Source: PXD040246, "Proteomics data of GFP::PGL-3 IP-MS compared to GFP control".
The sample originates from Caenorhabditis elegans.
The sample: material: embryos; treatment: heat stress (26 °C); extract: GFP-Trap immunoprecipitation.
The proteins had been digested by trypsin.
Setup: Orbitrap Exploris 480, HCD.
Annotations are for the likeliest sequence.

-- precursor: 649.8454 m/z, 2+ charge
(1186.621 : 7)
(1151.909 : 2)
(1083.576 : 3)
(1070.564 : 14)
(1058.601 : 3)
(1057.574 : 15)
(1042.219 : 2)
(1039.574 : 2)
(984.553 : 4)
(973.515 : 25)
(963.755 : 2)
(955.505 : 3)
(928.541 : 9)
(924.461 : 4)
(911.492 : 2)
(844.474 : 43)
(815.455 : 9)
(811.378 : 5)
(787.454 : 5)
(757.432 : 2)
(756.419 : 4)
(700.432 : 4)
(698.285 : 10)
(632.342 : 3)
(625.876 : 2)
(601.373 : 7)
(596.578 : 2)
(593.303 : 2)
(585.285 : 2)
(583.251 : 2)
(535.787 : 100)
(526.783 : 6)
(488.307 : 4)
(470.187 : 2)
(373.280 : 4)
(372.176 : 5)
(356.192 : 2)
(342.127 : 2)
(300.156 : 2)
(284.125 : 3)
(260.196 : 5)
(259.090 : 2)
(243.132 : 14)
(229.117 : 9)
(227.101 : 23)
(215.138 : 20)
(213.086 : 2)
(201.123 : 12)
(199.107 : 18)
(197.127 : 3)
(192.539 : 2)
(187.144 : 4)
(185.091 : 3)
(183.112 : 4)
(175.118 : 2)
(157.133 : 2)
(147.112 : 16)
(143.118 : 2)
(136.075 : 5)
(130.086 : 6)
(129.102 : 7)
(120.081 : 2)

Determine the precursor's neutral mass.
1297.676 Da, i.e. (m/z − 1.00728) × 2.

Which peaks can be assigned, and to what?
y1+ 147.11, y2+ 260.20, y3+ 373.28, y4+ 488.31, y7+ 787.45, y8+ 844.47, y9+ 973.52, y10+ 1070.56, y10++ 535.79, y11++ 593.30, b2+ 229.12, b8+ 811.38, y1-H2O+ 129.10, y1-NH3+ 130.09, y9-H2O+ 955.51, y10-H2O++ 526.78, a2+ 201.12, int DP-CO 185.09, int PE-CO 199.11, int DP 213.09, int EL-CO 215.14, int PE 227.10, int EL 243.13, int PEG 284.13, int GEL 300.16, int DPE 342.13, int PEGGE 470.19

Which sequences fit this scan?
  LDPEGGELDLIK	confident

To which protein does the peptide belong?
Autophagy-related protein 18 (atg-18, O16466), residues 350 to 361.

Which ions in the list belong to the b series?
b2 and b8.

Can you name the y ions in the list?
y1, y2, y3, y4, y7, y8, y9, y10 and y11.

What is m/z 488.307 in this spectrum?
The peak at m/z 488.307 is the ion y4+, which here means the last 4 residues (DLIK), charge 1+.